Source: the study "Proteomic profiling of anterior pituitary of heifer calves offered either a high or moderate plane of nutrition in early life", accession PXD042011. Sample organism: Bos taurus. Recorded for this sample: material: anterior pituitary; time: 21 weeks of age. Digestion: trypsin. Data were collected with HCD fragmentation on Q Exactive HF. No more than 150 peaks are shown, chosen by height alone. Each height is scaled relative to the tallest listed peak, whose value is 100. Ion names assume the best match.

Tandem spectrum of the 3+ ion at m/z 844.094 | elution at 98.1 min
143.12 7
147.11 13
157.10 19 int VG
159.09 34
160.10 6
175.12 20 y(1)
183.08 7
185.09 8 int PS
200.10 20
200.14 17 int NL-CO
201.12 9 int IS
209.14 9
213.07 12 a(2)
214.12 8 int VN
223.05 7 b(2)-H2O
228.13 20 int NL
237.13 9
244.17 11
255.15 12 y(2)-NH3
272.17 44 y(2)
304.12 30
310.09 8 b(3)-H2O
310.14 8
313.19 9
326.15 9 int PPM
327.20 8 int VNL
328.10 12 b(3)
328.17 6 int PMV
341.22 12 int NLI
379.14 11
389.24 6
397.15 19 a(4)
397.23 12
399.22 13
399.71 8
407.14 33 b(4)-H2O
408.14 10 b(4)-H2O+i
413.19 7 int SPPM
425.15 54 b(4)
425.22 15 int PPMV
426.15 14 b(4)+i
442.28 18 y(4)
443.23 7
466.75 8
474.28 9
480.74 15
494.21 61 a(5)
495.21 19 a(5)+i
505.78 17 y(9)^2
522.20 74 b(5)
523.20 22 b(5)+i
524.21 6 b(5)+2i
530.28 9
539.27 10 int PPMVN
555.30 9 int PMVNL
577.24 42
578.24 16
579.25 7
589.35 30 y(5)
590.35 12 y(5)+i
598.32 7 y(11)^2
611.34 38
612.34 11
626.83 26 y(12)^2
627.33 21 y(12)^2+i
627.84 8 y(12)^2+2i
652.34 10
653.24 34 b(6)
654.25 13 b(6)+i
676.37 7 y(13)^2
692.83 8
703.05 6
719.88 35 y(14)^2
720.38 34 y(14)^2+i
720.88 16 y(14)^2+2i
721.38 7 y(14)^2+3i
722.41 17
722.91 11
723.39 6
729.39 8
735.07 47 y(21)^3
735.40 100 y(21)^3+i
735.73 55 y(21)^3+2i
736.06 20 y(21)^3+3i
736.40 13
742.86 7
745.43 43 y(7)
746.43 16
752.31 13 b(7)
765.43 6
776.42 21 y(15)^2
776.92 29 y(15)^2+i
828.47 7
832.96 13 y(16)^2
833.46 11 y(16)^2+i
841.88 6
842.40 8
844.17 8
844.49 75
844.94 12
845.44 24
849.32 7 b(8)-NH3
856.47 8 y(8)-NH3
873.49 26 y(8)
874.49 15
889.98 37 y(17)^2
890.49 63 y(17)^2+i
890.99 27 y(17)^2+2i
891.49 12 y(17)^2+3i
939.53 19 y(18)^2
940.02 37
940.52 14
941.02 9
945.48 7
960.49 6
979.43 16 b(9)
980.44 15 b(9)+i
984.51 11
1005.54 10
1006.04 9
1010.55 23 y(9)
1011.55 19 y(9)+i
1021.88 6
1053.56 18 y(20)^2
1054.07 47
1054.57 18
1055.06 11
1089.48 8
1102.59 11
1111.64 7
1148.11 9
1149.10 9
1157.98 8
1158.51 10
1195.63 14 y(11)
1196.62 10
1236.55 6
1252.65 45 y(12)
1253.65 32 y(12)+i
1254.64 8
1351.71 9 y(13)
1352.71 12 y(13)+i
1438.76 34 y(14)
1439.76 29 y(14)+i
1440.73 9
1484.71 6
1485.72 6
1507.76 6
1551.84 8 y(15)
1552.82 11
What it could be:
1. C(+39.99)PSPPMVNLISVGGQHQGVFGLPR - likely, 70%
Neutral mass: 2529.260 Da